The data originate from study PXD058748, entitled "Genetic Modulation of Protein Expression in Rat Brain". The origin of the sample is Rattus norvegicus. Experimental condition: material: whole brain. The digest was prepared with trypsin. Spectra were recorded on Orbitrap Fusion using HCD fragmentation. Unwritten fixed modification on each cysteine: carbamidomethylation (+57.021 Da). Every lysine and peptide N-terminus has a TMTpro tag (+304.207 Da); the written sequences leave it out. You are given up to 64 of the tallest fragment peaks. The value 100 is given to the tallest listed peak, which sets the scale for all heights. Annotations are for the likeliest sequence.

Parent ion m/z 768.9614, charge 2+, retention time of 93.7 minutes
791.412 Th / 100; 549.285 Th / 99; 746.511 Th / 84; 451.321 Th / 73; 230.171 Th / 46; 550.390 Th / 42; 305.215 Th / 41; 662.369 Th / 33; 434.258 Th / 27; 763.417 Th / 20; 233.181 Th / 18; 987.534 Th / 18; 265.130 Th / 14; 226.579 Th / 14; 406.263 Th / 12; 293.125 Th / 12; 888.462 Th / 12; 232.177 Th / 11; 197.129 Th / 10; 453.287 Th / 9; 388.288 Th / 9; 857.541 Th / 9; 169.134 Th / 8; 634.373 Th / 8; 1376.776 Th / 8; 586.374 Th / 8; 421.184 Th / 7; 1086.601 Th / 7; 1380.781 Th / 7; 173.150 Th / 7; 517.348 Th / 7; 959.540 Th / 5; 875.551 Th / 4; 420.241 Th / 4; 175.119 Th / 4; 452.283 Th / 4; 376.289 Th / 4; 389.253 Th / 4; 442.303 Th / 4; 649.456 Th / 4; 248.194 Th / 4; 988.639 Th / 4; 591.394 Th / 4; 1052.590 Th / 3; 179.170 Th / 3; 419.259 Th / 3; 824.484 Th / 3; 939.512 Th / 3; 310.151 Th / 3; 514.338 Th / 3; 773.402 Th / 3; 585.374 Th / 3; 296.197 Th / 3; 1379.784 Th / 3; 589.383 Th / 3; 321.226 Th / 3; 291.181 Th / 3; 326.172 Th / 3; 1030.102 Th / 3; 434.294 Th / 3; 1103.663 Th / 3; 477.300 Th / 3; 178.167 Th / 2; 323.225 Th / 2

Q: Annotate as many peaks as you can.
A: 451.321 [y1 +K]; 550.390 [y2 +V]; 649.456 [y3 +V]; 746.511 [y4 +P]; 875.551 [y5 +E]; 988.639 [y6 +L]; 1103.663 [y7 +D]; 434.258 [b1 +E]; 549.285 [b2 +D]; 662.369 [b3 +L]; 791.412 [b4 +E]; 888.462 [b5 +P]; 987.534 [b6 +V]; 1086.601 [b7 +V]; 434.294 [y1-NH3]; 857.541 [y5-H2O]; 773.402 [b4-H2O]; 406.263 [a1]; 634.373 [a3]; 763.417 [a4]; 959.540 [a6]; 169.134 [internal-PV-CO]; 197.129 [internal-PV]; 296.197 [internal-PVV]; 326.172 [internal-EPV]; 305.215 [whole tag]

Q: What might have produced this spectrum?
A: EDLEPVVK (0.99)

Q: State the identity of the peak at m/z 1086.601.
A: Peak at m/z 1086.601, assigned b7: the first 7 residues (EDLEPVV), charge 1+.

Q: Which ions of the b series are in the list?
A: b1, b2, b3, b4, b5, b6 and b7.